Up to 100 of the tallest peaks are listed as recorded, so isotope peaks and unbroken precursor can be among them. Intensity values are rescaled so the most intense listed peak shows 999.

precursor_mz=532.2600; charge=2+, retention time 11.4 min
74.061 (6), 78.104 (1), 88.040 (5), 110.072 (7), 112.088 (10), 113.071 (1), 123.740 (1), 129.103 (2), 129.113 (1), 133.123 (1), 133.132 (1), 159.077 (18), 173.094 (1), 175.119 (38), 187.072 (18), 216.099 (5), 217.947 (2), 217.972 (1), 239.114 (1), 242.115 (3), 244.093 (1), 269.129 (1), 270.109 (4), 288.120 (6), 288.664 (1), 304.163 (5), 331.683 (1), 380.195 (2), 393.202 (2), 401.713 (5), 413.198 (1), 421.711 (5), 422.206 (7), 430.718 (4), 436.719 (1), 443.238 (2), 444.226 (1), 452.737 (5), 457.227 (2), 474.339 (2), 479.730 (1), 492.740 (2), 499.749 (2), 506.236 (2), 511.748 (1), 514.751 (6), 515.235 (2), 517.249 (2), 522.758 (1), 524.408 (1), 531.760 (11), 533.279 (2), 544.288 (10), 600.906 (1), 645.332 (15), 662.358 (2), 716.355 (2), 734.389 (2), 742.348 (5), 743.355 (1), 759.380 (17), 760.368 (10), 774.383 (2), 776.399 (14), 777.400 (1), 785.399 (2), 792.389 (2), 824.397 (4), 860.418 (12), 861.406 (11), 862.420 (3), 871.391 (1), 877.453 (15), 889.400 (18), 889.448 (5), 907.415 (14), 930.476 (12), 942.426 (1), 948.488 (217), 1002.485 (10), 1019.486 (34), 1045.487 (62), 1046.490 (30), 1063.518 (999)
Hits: {"DATNTTRER": "99%"}
Modifications: none
Molecular formula: C40H70N16O18
Calculated mass: 1062.5054 Da
Cleavages seen: 6 of 8
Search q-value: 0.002
Peak annotations:
mz,ion
74.06,imm. T
88.04,a1
112.09,imm. R-NH3
129.11,imm. R
159.08,a2
175.12,y1
187.07,b2
270.11,b3-H2O
288.12,b3
304.16,y2
331.68,y5(2+)
380.20,y6-NH3(2+)
430.72,y7-NH3(2+)
443.24,y3-NH3
544.29,y4-NH3
645.33,y5-NH3
662.36,y5
742.35,b7-H2O
743.36,b7-H2O isotope
759.38,y6-NH3
760.37,b7
776.40,y6
777.40,y6 isotope
860.42,y7-NH3
861.41,a8
871.39,b8-H2O
877.45,y7
889.40,b8
930.48,y8-H2O
948.49,y8
1063.52,precursor

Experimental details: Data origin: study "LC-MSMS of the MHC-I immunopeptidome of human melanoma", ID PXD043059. The sample was prepared from Homo sapiens. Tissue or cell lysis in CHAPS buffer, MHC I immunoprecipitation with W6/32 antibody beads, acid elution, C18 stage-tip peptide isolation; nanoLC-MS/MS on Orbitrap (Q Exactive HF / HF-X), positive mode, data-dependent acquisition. Recorded for this sample: extract: MHC class I immunoprecipitated peptides. The peptides went into the measurement without being digested by a protease.